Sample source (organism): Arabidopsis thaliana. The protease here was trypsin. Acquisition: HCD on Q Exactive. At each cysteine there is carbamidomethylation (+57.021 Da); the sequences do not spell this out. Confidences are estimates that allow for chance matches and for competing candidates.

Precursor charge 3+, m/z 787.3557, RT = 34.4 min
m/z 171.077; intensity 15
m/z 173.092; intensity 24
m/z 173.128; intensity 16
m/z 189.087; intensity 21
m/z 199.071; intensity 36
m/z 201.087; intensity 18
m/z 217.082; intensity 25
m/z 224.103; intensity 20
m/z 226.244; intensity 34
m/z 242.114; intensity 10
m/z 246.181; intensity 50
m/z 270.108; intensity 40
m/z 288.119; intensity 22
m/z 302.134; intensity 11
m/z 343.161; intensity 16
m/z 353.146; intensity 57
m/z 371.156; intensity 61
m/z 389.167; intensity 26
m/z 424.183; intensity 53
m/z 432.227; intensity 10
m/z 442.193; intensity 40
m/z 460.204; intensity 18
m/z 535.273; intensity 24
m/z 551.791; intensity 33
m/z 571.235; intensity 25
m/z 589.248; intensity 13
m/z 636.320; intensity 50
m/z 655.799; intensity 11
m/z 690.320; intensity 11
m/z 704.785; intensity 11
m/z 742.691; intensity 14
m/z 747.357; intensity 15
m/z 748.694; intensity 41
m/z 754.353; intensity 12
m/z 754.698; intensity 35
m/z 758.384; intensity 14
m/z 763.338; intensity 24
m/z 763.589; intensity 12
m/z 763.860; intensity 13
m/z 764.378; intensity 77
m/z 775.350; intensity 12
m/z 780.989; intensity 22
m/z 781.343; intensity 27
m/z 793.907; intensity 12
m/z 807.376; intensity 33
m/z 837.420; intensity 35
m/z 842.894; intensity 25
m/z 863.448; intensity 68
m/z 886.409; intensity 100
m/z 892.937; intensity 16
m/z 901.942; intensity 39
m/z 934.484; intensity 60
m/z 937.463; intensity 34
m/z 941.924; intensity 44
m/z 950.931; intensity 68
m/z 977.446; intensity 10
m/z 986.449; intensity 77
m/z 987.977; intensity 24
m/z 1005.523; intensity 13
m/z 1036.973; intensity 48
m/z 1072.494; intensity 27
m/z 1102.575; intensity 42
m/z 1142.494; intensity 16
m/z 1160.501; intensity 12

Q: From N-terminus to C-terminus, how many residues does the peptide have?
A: The peptide is 23 residues long.

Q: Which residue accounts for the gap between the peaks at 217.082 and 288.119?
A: The match is alanine (A): gap 71.037, residue mass 71.037.

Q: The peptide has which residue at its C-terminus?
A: Residue: lysine (K).

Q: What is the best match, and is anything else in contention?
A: ESATAESASKES(ph)PAAVQTSSDVK (prob. 0.85); ESATAESAS(ph)KESPAAVQTSSDVK (prob. 0.15)

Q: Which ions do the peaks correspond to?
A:
- AT internal, 173.092
- a2, 189.087
- b2-H2O, 199.071
- AE internal, 201.087
- b2, 217.082
- y2, 246.181
- b3-H2O, 270.108
- b3, 288.119
- TAE internal, 302.134
- b4-H2O, 371.156
- b4, 389.167
- y8^2, 432.227
- b5-H2O, 442.193
- b5, 460.204
- y5, 535.273
- y11^2, 551.791
- b6-H2O, 571.235
- b6, 589.248
- y6, 636.320
- b14-H2O^2, 704.785
- y7-NH3, 747.357
- p-H3PO4^3, 754.698
- y15-H3PO4^2, 758.384
- y14^2, 763.860
- y7, 764.378
- y16-H3PO4^2, 793.907
- y15^2, 807.376
- y17-H3PO4^2, 837.420
- y16^2, 842.894
- y8, 863.448
- y17^2, 886.409
- y18-H3PO4^2, 901.942
- y9, 934.484
- y19-H3PO4^2, 937.463
- y18-H2O^2, 941.924
- y18^2, 950.931
- y19-H2O^2, 977.446
- y19^2, 986.449
- y20-H3PO4^2, 987.977
- y10, 1005.523
- y20^2, 1036.973
- y21^2, 1072.494
- y11, 1102.575
- b12-H3PO4, 1160.501

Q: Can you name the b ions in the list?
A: b2, b3, b4, b5 and b6.

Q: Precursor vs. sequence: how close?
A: We calculate m/z 787.3549, so the error is +1.0 ppm.